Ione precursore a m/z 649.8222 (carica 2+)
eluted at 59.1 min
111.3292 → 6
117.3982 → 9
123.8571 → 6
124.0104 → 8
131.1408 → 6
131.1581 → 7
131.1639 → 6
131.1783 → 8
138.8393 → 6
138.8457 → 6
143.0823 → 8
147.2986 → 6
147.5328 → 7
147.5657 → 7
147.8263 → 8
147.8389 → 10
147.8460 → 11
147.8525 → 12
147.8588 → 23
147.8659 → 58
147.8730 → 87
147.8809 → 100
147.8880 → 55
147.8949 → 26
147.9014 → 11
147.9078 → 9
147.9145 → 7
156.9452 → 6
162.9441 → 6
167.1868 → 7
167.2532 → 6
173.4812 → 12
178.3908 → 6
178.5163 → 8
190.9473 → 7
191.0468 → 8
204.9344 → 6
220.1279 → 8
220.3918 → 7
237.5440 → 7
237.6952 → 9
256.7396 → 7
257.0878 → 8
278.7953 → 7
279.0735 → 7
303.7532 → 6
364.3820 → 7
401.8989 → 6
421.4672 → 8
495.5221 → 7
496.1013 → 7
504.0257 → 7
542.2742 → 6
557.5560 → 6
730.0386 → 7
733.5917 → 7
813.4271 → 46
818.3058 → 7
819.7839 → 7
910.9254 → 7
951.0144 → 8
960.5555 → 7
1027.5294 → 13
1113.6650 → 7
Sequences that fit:
1. AAEDVGTLFYGR - fairly high
Precursor mass error: -0.3 ppm; Explained intensity: 9%; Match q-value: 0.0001; Taxon: Nitratidesulfovibrio vulgaris
Assignments:
111.3292 → 6 (?)
117.3982 → 9 (?)
123.8571 → 6 (?)
124.0104 → 8 (?)
131.1408 → 6 (?)
131.1581 → 7 (?)
131.1639 → 6 (?)
131.1783 → 8 (?)
138.8393 → 6 (?)
138.8457 → 6 (?)
143.0823 → 8 (b2+)
147.2986 → 6 (?)
147.5328 → 7 (?)
147.5657 → 7 (?)
147.8263 → 8 (?)
147.8389 → 10 (?)
147.8460 → 11 (?)
147.8525 → 12 (?)
147.8588 → 23 (?)
147.8659 → 58 (?)
147.8730 → 87 (?)
147.8809 → 100 (?)
147.8880 → 55 (?)
147.8949 → 26 (?)
147.9014 → 11 (?)
147.9078 → 9 (?)
147.9145 → 7 (?)
156.9452 → 6 (?)
162.9441 → 6 (?)
167.1868 → 7 (?)
167.2532 → 6 (?)
173.4812 → 12 (?)
178.3908 → 6 (?)
178.5163 → 8 (?)
190.9473 → 7 (?)
191.0468 → 8 (?)
204.9344 → 6 (?)
220.1279 → 8 (?)
220.3918 → 7 (?)
237.5440 → 7 (?)
237.6952 → 9 (?)
256.7396 → 7 (?)
257.0878 → 8 (?)
278.7953 → 7 (?)
279.0735 → 7 (?)
303.7532 → 6 (?)
364.3820 → 7 (?)
401.8989 → 6 (?)
421.4672 → 8 (?)
495.5221 → 7 (?)
496.1013 → 7 (?)
504.0257 → 7 (?)
542.2742 → 6 (y4+)
557.5560 → 6 (?)
730.0386 → 7 (?)
733.5917 → 7 (?)
813.4271 → 46 (y7+)
818.3058 → 7 (?)
819.7839 → 7 (?)
910.9254 → 7 (?)
951.0144 → 8 (?)
960.5555 → 7 (?)
1027.5294 → 13 (y9+)
1113.6650 → 7 (?)

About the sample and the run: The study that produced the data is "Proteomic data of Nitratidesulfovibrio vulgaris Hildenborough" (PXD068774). Material from Nitratidesulfovibrio vulgaris str. Hildenborough was analysed. Protease used: trypsin. The instrument in this experiment was Orbitrap Fusion; ions were fragmented by HCD.